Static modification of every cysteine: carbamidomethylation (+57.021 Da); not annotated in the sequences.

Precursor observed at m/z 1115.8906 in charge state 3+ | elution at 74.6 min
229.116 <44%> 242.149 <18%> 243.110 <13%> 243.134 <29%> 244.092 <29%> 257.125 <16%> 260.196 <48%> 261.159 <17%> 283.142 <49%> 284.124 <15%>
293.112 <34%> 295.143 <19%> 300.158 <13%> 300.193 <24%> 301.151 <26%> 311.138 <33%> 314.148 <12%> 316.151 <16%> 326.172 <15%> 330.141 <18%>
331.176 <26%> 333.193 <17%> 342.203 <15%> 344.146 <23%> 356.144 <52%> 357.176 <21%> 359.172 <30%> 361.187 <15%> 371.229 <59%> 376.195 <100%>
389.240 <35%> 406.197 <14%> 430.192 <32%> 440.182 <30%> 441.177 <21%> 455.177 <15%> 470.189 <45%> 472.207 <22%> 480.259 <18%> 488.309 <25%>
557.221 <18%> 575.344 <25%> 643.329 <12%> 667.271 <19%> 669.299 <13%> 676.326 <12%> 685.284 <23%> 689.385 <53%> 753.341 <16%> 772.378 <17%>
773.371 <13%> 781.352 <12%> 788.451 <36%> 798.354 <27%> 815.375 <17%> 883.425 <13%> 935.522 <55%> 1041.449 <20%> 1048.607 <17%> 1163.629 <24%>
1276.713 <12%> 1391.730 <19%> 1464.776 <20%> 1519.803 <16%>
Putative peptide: no peptide assigned
Neutral mass: 3344.650 Da

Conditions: The sample was digested using trypsin. Fragmentation was done with HCD.